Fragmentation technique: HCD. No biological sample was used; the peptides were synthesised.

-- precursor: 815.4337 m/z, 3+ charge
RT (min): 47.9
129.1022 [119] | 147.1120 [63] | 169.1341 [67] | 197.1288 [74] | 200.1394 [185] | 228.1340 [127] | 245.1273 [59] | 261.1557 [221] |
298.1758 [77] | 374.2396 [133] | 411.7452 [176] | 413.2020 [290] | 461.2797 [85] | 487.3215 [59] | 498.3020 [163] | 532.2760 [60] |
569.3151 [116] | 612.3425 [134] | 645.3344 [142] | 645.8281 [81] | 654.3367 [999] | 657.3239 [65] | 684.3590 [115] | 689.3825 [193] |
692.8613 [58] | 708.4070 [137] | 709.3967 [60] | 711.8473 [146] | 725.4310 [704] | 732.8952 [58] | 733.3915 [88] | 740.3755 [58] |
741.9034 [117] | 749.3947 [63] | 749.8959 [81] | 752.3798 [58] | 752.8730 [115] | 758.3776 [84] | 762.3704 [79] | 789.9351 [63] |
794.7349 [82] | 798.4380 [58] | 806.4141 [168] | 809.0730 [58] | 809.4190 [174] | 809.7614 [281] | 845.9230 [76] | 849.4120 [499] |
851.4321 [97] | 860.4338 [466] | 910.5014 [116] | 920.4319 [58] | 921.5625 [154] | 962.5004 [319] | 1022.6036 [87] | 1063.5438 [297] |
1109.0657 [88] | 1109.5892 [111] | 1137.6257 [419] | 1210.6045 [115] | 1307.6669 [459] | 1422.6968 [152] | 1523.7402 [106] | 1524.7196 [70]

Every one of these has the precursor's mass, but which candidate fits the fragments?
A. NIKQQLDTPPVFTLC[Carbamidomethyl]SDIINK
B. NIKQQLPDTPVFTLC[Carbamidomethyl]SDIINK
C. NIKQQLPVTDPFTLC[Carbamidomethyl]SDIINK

Option C, NIKQQLPVTDPFTLC[Carbamidomethyl]SDIINK. Matches (b and y ions) = 17 for A, 18 for B and 27 for C.

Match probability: 99%
Peak labels:
| m/z | ion |
|---|---|
| 129.1022 | y1-H2O |
| 147.1120 | y1 |
| 169.1341 | internal PV-CO |
| 197.1288 | internal PV |
| 200.1394 | a2 |
| 228.1340 | b2 |
| 245.1273 | internal PF |
| 261.1557 | y2 |
| 298.1758 | internal PVT |
| 374.2396 | y3 |
| 411.7452 | b7 2+ |
| 413.2020 | internal PVTD |
| 461.2797 | b8 2+ |
| 487.3215 | y4 |
| 498.3020 | internal IKQQ |
| 532.2760 | y9 2+ |
| 569.3151 | b10 2+ |
| 612.3425 | b5 |
| 645.3344 | y11-H2O 2+ |
| 645.8281 | y11-NH3 2+ |
| 654.3367 | y11 2+ |
| 657.3239 | internal PVTDPF |
| 689.3825 | y6 |
| 708.4070 | b6-NH3 |
| 711.8473 | y12 2+ |
| 725.4310 | b6 |
| 732.8952 | b13-H2O 2+ |
| 733.3915 | b13-NH3 2+ |
| 741.9034 | b13 2+ |
| 762.3704 | y13 2+ |
| 789.9351 | b14-NH3 2+ |
| 798.4380 | b14 2+ |
| 809.7614 | prec-NH3 3+ |
| 849.4120 | y7 |
| 851.4321 | y15-H2O 2+ |
| 860.4338 | y15 2+ |
| 962.5004 | y8 |
| 1022.6036 | b9 |
| 1063.5438 | y9 |
| 1137.6257 | b10 |
| 1210.6045 | y10 |
| 1307.6669 | y11 |
| 1422.6968 | y12 |
| 1523.7402 | y13 |